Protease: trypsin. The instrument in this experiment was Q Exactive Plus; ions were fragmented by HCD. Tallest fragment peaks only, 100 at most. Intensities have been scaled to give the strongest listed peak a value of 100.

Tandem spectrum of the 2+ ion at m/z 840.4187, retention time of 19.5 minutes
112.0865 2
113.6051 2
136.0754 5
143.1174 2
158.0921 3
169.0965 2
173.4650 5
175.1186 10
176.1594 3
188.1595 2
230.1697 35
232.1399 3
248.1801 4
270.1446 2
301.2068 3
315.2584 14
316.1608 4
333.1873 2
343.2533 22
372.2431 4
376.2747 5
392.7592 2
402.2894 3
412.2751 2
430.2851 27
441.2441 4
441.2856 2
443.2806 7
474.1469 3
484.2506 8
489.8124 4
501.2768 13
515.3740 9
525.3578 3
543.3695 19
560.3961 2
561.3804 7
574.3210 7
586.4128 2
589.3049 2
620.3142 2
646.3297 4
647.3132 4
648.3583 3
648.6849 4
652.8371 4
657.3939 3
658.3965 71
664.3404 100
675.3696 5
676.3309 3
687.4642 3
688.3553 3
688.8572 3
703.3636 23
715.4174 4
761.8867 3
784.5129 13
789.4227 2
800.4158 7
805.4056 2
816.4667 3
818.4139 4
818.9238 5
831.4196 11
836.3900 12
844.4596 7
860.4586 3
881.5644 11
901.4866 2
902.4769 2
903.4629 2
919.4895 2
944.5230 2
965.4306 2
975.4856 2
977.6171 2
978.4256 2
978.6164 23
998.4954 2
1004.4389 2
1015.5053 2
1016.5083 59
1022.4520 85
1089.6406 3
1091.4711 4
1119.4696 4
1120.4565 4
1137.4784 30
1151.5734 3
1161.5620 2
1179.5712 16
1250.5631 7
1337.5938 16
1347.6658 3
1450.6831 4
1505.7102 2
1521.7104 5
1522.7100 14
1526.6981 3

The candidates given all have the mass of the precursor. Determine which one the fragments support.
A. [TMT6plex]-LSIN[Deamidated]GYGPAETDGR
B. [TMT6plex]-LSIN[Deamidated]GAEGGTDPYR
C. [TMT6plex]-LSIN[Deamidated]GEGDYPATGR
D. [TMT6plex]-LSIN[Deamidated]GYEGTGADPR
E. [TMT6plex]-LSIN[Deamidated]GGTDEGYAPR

Candidate C, [TMT6plex]-LSIN[Deamidated]GEGDYPATGR. How many b and y ions does each candidate match? 13 for A, 12 for B, 21 for C, 12 for D and 12 for E.

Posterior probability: 0.90
Fragment assignments: y_1 175.12; y_2 232.14; y_3 333.19; y_5 501.28; y_6 664.34; y_8 836.39; y_9 965.43; y_10 1022.45; y_11 1137.48; y_12 1250.56; y_13 1337.59; b_1 343.25; b_2 430.29; b_3 543.37; b_4 658.40; b_5 715.42; b_6 844.46; b_7 901.49; b_8 1016.51; b_9 1179.57; b_11 1347.67; y_1-17 158.09; y_3-17 316.16; y_5-17 484.25; y_6-18 646.33; y_6-17 647.31; y_10-18 1004.44; y_11-18 1119.47; y_11-17 1120.46; b_2-18 412.28; b_3-18 525.36; b_8-18 998.50; b_9-18 1161.56; a_1 315.26; a_2 402.29; a_3 515.37; a_6 816.47; a_9 1151.57; prec-18(2+) 831.42; int PA 169.10; int PAT 270.14; R-17 immonium 112.09; Y immonium 136.08; whole tag 230.17